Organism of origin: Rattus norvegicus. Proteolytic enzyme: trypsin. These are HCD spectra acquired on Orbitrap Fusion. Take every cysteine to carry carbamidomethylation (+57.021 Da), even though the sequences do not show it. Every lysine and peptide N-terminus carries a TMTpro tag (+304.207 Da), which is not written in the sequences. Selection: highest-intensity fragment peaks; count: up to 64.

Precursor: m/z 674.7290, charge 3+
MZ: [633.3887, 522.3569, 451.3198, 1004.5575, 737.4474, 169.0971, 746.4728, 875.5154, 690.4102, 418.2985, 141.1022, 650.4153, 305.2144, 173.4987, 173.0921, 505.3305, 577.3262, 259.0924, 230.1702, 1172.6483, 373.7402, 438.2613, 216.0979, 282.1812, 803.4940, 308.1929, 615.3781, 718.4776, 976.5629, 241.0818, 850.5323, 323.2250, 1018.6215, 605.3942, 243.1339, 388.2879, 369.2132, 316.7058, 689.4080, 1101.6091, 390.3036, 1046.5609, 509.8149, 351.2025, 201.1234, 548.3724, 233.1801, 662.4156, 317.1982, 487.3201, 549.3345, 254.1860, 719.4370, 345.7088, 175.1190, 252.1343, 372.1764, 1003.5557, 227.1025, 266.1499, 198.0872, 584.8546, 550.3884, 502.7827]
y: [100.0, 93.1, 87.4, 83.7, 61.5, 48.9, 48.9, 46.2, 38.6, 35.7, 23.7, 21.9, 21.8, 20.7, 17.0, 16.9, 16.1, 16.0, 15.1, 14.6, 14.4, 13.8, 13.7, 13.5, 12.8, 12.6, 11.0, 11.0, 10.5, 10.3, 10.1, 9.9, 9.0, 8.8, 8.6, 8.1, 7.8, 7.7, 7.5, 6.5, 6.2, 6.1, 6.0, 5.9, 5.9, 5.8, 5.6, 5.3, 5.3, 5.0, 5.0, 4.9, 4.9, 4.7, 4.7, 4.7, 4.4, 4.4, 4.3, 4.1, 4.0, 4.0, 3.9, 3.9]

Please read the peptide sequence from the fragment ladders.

Taking the precursor at m/z 674.7290 with its charge of 3+, we get a neutral mass of 2021.165 Da.

For the y series, read from the C-terminus and start from water plus a proton (19.018):
y1 451.3198: +432.3020 = K(+304.21)
y2 522.3569: +71.0371 = A
y3 650.4153: +128.0584 = Q
y4 737.4474: +87.0321 = S
y5 850.5323: +113.0849 = L/I
y7 1018.6215: +168.0892 = a gap that fits A + P (order open)
MH+ exceeds the last y ion by 1003.55, corresponding to an open gap

b series read N-terminus first; origin at a proton (1.007):
b1 418.2985: +417.2912 = L/I with the terminal +304.21
b2 505.3305: +87.0320 = S
b3 633.3887: +128.0582 = Q
b4 746.4728: +113.0841 = L/I
b5 875.5154: +129.0426 = E
b6 1004.5575: +129.0421 = E
b7 1101.6091: +97.0516 = P
b8 1172.6483: +71.0392 = A

So the match is LSQIEEPAISQAK, and its mass works out to 2021.165 Da. Caveat: nothing in these steps tells L from I.

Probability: 99%
Fragment annotation: 141.1022 -> internal PA-CO; 169.0971 -> internal PA; 198.0872 -> internal SQ-H2O; 201.1234 -> internal IS; 216.0979 -> internal SQ; 227.1025 -> internal EP; 241.0818 -> internal EE-H2O; 243.1339 -> internal IE; 259.0924 -> internal EE; 282.1812 -> internal PAI; 305.2144 -> intact tag; 317.1982 -> y3-NH3++; 369.2132 -> internal PAIS; 372.1764 -> internal IEE; 390.3036 -> a1+; 418.2985 -> b1+; 451.3198 -> y1+; 487.3201 -> b2-H2O+; 505.3305 -> b2+; 509.8149 -> y7++; 522.3569 -> y2+; 605.3942 -> a3+; 615.3781 -> b3-H2O+; 633.3887 -> b3+; 650.4153 -> y3+; 718.4776 -> a4+; 719.4370 -> y4-H2O+; 737.4474 -> y4+; 746.4728 -> b4+; 850.5323 -> y5+; 875.5154 -> b5+; 976.5629 -> a6+; 1004.5575 -> b6+; 1018.6215 -> y7+; 1101.6091 -> b7+; 1172.6483 -> b8+